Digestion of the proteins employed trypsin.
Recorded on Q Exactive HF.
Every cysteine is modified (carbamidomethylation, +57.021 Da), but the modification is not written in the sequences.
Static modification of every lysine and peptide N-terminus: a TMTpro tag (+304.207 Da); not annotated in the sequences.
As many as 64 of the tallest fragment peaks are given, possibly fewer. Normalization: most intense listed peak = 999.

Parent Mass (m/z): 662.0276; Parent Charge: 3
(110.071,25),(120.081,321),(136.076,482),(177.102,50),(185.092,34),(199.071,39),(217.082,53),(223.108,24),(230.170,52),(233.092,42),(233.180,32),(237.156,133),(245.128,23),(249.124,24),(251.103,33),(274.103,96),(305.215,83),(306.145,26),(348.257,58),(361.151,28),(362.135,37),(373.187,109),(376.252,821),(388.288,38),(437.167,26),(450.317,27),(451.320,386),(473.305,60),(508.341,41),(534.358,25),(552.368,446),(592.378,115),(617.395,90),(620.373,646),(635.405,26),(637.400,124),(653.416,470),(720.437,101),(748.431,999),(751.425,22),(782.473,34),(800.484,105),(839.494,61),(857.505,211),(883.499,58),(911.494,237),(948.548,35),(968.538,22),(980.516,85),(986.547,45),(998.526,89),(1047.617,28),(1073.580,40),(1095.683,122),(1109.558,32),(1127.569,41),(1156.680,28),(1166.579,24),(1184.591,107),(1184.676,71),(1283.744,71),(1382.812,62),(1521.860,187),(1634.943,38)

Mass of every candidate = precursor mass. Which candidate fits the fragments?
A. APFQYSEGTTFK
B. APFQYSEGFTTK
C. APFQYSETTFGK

Option B. How many b and y ions does each candidate match? 13 for A, 15 for B and 12 for C.

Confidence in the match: 99%
Peak labels:
* 451.320 = y1
* 552.368 = y2
* 653.416 = y3
* 800.484 = y4
* 857.505 = y5
* 986.547 = y6
* 1073.580 = y7
* 376.252 = b1
* 473.305 = b2
* 620.373 = b3
* 748.431 = b4
* 911.494 = b5
* 998.526 = b6
* 1127.569 = b7
* 1184.591 = b8
* 534.358 = y2-H2O
* 635.405 = y3-H2O
* 782.473 = y4-H2O
* 839.494 = y5-H2O
* 968.538 = y6-H2O
* 980.516 = b6-H2O
* 1109.558 = b7-H2O
* 1166.579 = b8-H2O
* 348.257 = a1
* 592.378 = a3
* 720.437 = a4
* 883.499 = a5
* 199.071 = int. SE-H2O
* 217.082 = int. SE
* 223.108 = int. YS-CO
* 233.092 = int. YS-H2O
* 245.128 = int. PF
* 249.124 = int. FT
* 251.103 = int. YS
* 274.103 = int. SEG
* 306.145 = int. GFT
* 373.187 = int. PFQ
* 437.167 = int. YSEG
* 120.081 = imm F
* 136.076 = imm Y
* 305.215 = intact tag